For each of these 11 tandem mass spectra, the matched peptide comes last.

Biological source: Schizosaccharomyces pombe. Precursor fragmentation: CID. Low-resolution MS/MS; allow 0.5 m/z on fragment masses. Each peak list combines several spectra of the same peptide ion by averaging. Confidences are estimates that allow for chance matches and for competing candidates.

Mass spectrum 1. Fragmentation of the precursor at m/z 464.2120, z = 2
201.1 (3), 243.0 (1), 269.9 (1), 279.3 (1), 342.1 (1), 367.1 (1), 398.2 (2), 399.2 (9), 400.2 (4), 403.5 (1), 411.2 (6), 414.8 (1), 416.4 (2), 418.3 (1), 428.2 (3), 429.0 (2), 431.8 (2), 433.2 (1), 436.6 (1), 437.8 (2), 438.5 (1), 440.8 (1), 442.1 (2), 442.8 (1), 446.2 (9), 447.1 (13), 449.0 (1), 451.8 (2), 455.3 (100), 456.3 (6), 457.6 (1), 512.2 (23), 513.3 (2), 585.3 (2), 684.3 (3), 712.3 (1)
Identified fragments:
- precursor-H2O++, 455.3
- y5, 512.2
- b4-NH3, 399.2
- b4-H2O, 398.2
Match: QSAEPTTHG (firm, 98%)
Bond coverage: 1 of 8
Source protein: Uncharacterized protein C16H5.12c (SPBC16H5.12c, O42947)
Protein positions: 729-737

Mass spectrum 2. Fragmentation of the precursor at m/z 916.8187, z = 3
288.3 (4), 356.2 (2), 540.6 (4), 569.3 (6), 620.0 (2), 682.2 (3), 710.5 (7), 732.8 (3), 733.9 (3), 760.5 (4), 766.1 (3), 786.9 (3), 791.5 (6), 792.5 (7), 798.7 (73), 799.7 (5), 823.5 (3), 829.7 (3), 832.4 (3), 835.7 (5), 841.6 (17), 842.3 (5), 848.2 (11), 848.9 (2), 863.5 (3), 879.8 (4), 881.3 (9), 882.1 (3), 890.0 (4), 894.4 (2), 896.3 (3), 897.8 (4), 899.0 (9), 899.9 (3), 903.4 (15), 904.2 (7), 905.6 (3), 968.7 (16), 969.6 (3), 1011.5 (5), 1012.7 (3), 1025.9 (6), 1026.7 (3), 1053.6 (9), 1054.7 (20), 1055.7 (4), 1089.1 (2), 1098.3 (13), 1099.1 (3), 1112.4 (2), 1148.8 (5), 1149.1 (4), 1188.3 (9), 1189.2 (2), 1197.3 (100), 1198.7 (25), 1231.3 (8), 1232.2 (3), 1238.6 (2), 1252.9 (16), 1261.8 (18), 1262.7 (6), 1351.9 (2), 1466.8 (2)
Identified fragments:
- y22++, 1197.3
- y22+++, 798.7
- b10 or y19++, 1054.7
- y23++, 1261.8
- y23+++, 841.6
- y17++, 968.7
- y23-H2O++, 1252.9
- y16-H2O++ or y16-NH3++, 903.4
- y20++, 1098.3
- y15++, 848.2
- y22-H2O++, 1188.3
- b23++, 1231.3
- y6, 710.5
- y14++, 791.5
- y21++, 1148.8
- y2, 288.3
- y7, 823.5
- b3, 356.2
- y12, 1351.9
- y13, 1466.8
- y11++, 620.0
Match: LIEPTSGDIQLDDINITSIGLHDLR (firm, 99%)
Bond coverage: 13 of 24
Source protein: ATP-binding cassette transporter abc2 (abc2, Q10185)
Protein positions: 1289-1313

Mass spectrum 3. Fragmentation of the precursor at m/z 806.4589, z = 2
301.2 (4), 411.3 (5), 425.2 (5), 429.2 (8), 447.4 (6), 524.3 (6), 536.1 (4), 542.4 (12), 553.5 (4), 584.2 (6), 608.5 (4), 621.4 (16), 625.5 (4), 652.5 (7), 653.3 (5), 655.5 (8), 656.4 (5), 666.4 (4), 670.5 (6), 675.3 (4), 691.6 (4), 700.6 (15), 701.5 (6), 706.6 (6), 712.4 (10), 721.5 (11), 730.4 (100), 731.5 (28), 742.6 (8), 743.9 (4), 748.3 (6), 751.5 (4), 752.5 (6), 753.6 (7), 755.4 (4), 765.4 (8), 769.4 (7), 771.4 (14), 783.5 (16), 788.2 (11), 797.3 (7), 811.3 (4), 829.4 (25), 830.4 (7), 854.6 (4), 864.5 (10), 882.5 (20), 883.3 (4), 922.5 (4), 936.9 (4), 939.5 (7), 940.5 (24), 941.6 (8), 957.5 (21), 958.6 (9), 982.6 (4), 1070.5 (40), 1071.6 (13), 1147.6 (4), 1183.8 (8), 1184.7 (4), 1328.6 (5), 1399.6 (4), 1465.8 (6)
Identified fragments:
- y6, 730.4
- y9, 1070.5
- y6 iso1, 731.5
- y7, 829.4
- y8-NH3, 940.5
- y8, 957.5
- b8, 882.5
- b7, 783.5
- y12++, 700.6
- y9 iso1, 1071.6
- b5, 542.4
- y6-H2O, 712.4
- b8-H2O, 864.5
- y8 iso1, 958.6
- y8-NH3 iso1, 941.6
- b7-H2O, 765.4
- y10, 1183.8
- b6, 655.5
- y7 iso1, 830.4
- y8-H2O, 939.5
- b13, 1465.8
- b5-H2O, 524.3
- b12, 1328.6
- b4-H2O, 411.3
- a8, 854.6
- y10 iso1, 1184.7
- b11-H2O, 1147.6
Match: IVSEIIQVPSVYHK (firm, 99%)
Bond coverage: 8 of 13
Source protein: Vigilin 1 (vgl1, O59810)
Protein positions: 658-671

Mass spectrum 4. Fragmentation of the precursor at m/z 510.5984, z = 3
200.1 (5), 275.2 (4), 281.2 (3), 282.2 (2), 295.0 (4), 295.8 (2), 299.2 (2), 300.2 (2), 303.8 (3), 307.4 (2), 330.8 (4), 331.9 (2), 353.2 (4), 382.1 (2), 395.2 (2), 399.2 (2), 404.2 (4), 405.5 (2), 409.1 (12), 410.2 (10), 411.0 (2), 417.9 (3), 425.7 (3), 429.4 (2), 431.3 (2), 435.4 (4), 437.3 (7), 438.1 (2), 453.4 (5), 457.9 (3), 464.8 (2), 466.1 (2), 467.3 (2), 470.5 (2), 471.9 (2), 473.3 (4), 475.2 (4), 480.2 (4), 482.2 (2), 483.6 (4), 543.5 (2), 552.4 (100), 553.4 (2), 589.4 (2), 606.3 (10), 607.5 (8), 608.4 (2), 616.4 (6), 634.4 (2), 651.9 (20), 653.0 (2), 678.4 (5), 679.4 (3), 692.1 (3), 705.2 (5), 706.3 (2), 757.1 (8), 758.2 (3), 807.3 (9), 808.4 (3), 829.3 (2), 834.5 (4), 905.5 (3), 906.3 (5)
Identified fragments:
- y10++, 552.4
- y12++, 651.9
- y5, 606.3
- b8-H2O, 807.3
- y11++, 616.4
- a2, 200.1
- y2, 275.2
- y3, 404.2
- y7, 834.5
- y8, 905.5
- b3-H2O, 281.2
- b3, 299.2
Match: QVAQPTAEVSDEKK (firm, 99%)
Bond coverage: 8 of 13
Source protein: Eukaryotic translation initiation factor 2A (SPBC4B4.04, O74965)
Protein positions: 512-525

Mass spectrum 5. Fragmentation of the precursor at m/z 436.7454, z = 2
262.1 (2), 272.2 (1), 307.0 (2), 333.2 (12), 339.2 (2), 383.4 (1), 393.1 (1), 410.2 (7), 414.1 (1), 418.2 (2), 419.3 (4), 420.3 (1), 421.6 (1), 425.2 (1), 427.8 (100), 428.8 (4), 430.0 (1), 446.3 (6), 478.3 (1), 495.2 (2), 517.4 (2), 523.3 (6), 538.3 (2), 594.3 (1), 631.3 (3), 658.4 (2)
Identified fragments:
- precursor-H2O++, 427.8
- y3, 333.2
- b4-NH3, 410.2
- b5-NH3, 523.3
- y4, 446.3
- y6, 631.3
- b3-NH3, 339.2
Match: QLNAIADK (firm, 99%)
Bond coverage: 3 of 7
Source protein: Triosephosphate isomerase (tpi1, P07669)
Protein positions: 146-153

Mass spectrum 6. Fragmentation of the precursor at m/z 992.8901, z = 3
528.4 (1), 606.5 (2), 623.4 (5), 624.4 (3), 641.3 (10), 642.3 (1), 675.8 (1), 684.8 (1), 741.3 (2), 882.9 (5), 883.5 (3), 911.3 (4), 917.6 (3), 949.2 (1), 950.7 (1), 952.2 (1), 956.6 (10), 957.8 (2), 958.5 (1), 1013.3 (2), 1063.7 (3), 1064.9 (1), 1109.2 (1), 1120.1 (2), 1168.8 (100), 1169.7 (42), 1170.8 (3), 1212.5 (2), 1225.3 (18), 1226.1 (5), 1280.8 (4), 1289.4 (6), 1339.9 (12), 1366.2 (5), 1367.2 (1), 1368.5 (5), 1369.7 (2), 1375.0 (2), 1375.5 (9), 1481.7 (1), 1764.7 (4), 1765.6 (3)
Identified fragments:
- y22++, 1168.8
- y23++, 1225.3
- y25++, 1339.9
- b6, 641.3
- y18++, 956.6
- y26++, 1375.5
- y24++, 1289.4
- y26-H2O++, 1366.2
- y17++, 882.9
- y13, 1368.5
- y17, 1764.7
- y20++, 1063.7
- y17 iso1, 1765.6
- y13 iso1, 1369.7
- b11, 1212.5
- y14, 1481.7
- b6 iso1, 642.3
Match: NIATQIPITLFPSVIPHGAFVEAVSVQK (firm, 99%)
Bond coverage: 10 of 27
Source protein: Glutathione synthetase large chain (gsa1, P35669)
Protein positions: 40-67

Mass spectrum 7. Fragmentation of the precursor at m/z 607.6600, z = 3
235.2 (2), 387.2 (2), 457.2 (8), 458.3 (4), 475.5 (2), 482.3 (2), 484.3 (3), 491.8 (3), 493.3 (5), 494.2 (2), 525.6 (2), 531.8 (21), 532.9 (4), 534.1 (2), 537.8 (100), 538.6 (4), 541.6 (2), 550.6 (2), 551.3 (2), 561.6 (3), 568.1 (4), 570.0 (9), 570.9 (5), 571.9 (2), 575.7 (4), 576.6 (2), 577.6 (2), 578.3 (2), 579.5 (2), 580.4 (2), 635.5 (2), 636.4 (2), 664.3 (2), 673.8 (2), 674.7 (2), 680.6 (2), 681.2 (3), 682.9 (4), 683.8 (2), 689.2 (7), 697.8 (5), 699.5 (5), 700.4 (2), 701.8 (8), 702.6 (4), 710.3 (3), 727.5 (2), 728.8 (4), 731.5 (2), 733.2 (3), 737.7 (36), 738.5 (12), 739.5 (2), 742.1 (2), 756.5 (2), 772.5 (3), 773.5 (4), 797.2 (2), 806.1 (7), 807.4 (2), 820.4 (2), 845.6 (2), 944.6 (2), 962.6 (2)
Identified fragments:
- y14+++, 537.8
- y13++, 737.7
- y14-H2O+++, 531.8
- y15+++, 570.0
- y4, 457.2
- y14++, 806.1
- y6, 699.5
- b12++, 682.9
- y6 iso1, 700.4
Match: IPHPNGLEYTLEGPRK (good, 90%)
Bond coverage: 5 of 15
Source protein: NADPH--cytochrome P450 reductase (ccr1, P36587)
Protein positions: 494-509

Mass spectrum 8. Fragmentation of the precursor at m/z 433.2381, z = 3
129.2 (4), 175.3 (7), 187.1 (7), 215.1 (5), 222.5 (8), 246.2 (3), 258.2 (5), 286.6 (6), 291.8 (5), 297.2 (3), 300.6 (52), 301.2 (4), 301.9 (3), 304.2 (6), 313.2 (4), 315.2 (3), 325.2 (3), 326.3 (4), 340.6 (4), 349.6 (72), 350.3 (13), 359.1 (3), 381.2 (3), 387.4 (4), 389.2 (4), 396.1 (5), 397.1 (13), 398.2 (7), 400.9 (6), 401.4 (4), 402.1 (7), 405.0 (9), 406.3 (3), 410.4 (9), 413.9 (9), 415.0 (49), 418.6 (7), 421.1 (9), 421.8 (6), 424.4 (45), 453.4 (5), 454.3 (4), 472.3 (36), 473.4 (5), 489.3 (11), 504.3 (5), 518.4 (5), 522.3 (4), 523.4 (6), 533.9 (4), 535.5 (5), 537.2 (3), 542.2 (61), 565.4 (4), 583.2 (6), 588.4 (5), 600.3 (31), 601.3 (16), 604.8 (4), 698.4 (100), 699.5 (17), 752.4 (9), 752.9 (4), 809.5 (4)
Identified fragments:
- y6, 698.4
- y6++ or b6++, 349.6
- b5++, 300.6
- b4, 472.3
- b5, 600.3
- y6 iso1, 699.5
- y7++, 413.9
- y7-H2O++, 405.0
- b2, 258.2
- b4 iso1, 473.4
- y4, 504.3
- b3, 359.1
- y2, 246.2
Match: KETIQPPEEVK (firm, 99%)
Bond coverage: 6 of 10
Source protein: Cytochrome b-c1 complex subunit 6 (qcr6, O42932)
Protein positions: 92-102

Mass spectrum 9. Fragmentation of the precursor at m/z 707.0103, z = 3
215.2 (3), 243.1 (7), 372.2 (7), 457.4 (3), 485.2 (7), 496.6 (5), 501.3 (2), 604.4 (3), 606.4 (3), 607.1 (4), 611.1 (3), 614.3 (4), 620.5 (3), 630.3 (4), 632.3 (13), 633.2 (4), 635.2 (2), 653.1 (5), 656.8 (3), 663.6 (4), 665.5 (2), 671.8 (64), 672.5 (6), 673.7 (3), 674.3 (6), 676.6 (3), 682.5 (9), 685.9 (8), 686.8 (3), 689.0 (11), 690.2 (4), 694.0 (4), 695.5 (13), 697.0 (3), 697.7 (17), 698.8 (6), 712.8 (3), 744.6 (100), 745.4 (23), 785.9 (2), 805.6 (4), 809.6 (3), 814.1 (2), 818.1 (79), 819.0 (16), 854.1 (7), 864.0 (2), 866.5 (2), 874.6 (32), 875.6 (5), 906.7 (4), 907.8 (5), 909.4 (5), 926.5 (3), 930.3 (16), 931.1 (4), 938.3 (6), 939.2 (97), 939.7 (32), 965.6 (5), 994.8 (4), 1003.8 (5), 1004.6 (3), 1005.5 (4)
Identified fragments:
- y13++, 744.6
- y16++, 939.2
- y14++, 818.1
- y15++, 874.6
- y12++, 695.5
- b5, 632.3
- b4, 485.2
- b2, 243.1
- b3, 372.2
- b5 iso1, 633.2
- b5-H2O, 614.3
- a2, 215.2
Match: LEELFPSIM[Oxidation]ADFQSNHPK (good, 90%)
Bond coverage: 5 of 17
Source protein: RNA polymerase II subunit A C-terminal domain phosphatase ssu72 (ssu72, O42868)
Protein positions: 170-187

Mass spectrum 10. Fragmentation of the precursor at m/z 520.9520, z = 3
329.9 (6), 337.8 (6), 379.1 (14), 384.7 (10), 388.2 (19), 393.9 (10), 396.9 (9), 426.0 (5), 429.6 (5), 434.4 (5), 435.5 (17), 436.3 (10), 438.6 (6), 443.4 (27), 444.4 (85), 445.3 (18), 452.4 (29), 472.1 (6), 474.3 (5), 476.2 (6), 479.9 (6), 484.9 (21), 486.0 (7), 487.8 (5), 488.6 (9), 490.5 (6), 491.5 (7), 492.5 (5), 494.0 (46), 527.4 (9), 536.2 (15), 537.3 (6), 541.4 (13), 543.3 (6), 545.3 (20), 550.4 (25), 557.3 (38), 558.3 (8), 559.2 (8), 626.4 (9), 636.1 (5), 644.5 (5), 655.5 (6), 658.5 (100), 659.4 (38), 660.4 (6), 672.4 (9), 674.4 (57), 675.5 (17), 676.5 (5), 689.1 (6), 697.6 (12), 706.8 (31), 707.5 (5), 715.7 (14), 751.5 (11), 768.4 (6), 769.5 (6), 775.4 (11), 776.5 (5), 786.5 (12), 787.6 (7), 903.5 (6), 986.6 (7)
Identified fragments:
- y6, 658.5
- y4 or y8++, 444.4
- b6, 674.4
- b9-H2O++, 494.0
- y6 iso1, 659.4
- y5, 557.3
- b8++, 452.4
- b8-H2O++, 443.4
- b10-H2O++, 550.4
- b5, 545.3
- b7++, 388.2
- b6 iso1, 675.5
- y13++, 715.7
- y7, 786.5
- b7, 775.4
- y7++, 393.9
- b5-H2O, 527.4
- y5 iso1, 558.3
- y7 iso1, 787.6
- b8, 903.5
- b6++, 337.8
- b7 iso1, 776.5
- b4, 474.3
Match: MSRVAETQTIPLSK (firm, 99%)
Bond coverage: 7 of 13
Source protein: Phosphoribosylformylglycinamidine synthase (ade3, O14228)
Protein positions: 617-630

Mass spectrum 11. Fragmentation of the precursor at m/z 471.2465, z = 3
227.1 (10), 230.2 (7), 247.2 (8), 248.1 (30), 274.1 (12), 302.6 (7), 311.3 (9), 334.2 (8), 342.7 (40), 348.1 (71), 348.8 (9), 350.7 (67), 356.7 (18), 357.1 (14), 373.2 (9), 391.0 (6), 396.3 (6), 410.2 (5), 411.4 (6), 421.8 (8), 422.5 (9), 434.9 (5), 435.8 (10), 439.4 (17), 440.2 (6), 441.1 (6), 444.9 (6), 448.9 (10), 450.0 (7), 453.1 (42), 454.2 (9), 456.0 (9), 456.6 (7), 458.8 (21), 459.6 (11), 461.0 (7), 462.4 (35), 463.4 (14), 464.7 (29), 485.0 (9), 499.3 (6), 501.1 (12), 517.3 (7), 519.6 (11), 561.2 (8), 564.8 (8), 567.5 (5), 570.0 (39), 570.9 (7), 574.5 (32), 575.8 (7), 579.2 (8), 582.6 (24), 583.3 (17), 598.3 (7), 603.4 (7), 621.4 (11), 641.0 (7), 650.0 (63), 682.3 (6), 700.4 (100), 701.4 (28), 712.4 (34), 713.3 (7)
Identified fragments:
- y6, 700.4
- y6++, 350.7
- y11++, 650.0
- y10++, 570.0
- b6, 712.4
- y2, 248.1
- y6 iso1, 701.4
- b6++, 356.7
- b2, 274.1
- y2-H2O, 230.2
- b6 iso1, 713.3
- y5, 603.4
- b4, 499.3
Match: LC[Carbamidomethyl]KPNVPEPETK (firm, 98%)
Bond coverage: 6 of 11
Source protein: TBC domain-containing protein C215.01 (SPBC215.01, O43048)
Protein positions: 156-167